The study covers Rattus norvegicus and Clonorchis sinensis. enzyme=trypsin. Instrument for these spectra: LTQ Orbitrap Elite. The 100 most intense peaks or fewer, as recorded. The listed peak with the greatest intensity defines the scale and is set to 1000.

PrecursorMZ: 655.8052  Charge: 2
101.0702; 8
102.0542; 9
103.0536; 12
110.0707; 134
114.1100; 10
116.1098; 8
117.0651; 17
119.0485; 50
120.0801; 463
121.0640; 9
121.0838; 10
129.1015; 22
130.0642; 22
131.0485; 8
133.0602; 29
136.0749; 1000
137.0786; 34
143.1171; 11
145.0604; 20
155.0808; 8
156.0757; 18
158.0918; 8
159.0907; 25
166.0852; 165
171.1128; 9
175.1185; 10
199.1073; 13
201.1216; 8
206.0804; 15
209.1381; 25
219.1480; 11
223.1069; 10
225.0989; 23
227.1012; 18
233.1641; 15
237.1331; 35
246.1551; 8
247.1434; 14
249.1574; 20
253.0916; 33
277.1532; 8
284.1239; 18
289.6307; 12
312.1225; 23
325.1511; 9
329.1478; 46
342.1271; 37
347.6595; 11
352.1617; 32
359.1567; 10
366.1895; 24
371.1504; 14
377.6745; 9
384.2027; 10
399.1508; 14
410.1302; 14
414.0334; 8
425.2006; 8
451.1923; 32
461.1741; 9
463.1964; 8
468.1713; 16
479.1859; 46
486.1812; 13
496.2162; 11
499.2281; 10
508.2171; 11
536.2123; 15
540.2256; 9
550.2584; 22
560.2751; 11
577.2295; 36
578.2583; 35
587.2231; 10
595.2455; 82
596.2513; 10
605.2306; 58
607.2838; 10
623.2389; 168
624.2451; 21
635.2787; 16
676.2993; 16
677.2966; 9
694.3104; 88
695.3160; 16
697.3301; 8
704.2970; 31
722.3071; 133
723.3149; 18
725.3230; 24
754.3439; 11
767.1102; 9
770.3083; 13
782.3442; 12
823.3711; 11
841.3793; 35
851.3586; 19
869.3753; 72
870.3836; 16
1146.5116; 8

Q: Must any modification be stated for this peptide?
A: None.

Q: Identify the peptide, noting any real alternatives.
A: {"SGPEDHVFIYF": "99%"}

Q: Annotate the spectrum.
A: 102.0542: imm. E, 110.0707: imm. H, 117.0651: a2, 120.0801: imm. F, 121.0838: imm. F M+1, 136.0749: imm. Y, 137.0786: imm. Y M+1, 145.0604: b2, 155.0808: GP internal, 166.0852: y1, 199.1073: PE-CO internal, 209.1381: HV-CO internal, 219.1480: VF-CO internal, 225.0989: DH-CO internal, 227.1012: PE internal, 237.1331: HV internal, 247.1434: VF internal, 249.1574: IY-CO internal, 253.0916: DH internal, 277.1532: IY internal, 284.1239: GPE internal, 312.1225: b6²⁺, 329.1478: y2, 342.1271: PED internal, 352.1617: DHV internal, 371.1504: b4, 384.2027: HVF internal, 399.1508: GPED internal, 468.1713: b5-H2O, 479.1859: PEDH internal, 486.1812: b5, 499.2281: DHVF internal, 578.2583: PEDHV internal, 595.2455: a6, 596.2513: a6 M+1, 605.2306: b6-H2O, 623.2389: b6, 624.2451: b6 M+1, 694.3104: a7, 695.3160: a7 M+1, 704.2970: b7-H2O, 722.3071: b7, 723.3149: b7 M+1, 725.3230: PEDHVF internal, 841.3793: a8, 851.3586: b8-H2O, 869.3753: b8, 870.3836: b8 M+1